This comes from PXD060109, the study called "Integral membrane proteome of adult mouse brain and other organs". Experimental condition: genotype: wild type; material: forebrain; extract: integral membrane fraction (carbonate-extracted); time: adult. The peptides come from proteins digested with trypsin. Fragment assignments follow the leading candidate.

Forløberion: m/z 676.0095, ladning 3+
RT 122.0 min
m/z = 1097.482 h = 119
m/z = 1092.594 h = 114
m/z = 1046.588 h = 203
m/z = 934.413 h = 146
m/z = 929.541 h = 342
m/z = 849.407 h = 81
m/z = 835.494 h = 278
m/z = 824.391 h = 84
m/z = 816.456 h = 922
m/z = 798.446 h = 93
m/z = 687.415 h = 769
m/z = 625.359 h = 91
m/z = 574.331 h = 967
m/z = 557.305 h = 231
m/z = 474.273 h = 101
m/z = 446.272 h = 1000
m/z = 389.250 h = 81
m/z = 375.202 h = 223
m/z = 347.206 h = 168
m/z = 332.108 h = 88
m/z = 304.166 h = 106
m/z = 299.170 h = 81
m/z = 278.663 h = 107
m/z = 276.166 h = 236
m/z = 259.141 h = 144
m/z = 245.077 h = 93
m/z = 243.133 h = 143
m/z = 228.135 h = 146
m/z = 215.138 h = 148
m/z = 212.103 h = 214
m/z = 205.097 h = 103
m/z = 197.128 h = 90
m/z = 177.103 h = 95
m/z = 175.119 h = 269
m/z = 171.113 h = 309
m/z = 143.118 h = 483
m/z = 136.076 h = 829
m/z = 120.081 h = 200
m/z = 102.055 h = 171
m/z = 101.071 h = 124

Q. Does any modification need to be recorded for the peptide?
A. No, there is none to report.

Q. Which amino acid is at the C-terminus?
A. Arginine, written R.

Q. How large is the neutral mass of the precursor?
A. Evaluating 3 × (m/z − 1.00728) gives 2025.007 Da.

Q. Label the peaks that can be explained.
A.
175.119	y1 +R
276.166	y2 +T
389.250	y3 +I
446.272	y4 +G
574.331	y5 +Q
687.415	y6 +I
816.456	y7 +E
929.541	y8 +L
171.113	b2 +AV
228.135	b3 +G
375.202	b4 +F
474.273	b5 +V
934.413	b9
1097.482	b10 +Y
259.141	y2-NH3
557.305	y5-NH3
278.663	y5-H2O^2
798.446	y7-H2O
143.118	a2
347.206	a4
177.103	GF-CO internal
197.128	IT-H2O internal
205.097	GF internal
215.138	IT internal
243.133	LE internal
245.077	ED internal
299.170	IQG internal
304.166	VGF internal
332.108	SED internal
101.071	immonium Q
102.055	immonium E
120.081	immonium F
136.076	immonium Y

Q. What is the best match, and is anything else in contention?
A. AVGFVSEDEYLEIQGITR, 0.99

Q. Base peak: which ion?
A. Peak at m/z 446.272, assigned y4: the last 4 residues (GITR), charge 1+.

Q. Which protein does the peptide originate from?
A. Neurotrimin (Ntm, Q99PJ0), residues 176 to 193.

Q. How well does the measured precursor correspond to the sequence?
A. The calculated m/z is 676.0091, so the error is +0.6 ppm.